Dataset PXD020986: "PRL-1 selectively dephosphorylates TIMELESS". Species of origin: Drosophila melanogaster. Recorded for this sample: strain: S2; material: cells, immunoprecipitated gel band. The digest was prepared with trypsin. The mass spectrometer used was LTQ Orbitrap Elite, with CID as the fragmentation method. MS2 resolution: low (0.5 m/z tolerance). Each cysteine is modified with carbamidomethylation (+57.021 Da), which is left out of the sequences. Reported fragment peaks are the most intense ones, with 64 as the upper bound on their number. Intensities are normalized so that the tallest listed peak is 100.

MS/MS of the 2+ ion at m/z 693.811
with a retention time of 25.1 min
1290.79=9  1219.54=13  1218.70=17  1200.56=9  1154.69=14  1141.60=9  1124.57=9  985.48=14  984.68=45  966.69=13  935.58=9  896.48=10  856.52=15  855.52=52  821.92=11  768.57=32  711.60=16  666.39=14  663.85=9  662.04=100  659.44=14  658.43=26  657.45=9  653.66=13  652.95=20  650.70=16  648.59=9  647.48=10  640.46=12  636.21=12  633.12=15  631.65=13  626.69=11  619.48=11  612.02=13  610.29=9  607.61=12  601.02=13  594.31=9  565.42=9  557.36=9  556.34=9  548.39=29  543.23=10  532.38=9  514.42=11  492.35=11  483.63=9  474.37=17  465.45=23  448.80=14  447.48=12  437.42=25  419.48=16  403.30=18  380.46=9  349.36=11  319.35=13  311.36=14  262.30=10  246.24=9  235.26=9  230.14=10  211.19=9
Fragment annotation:
mz,ion
246.24,y2
403.30,b4
474.37,y5-17
514.42,b5-18
532.38,b5
548.39,y6
619.48,b6
658.43,b7-18
659.44,b7-18 isotope
711.60,y7
768.57,y8
855.52,y9
856.52,y9 isotope
896.48,b9
984.68,y10
1141.60,b12
1218.70,y12
1219.54,y12 isotope
Proposed peptides:
#1 PASM(ox)ESGYGSSAVK (probable, 90%)
#2 P(ox)ASMESGYGSSAVK (unlikely, 10%)
Formula: C57H91N15O23S
Intensity explained: 36%
Bond coverage: 8 of 13
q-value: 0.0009
Protein: Kismet, isoform C (kis, B7Z002)
Residues: 4627-4640
Organism: Drosophila melanogaster
Observed mass: 1385.607 Da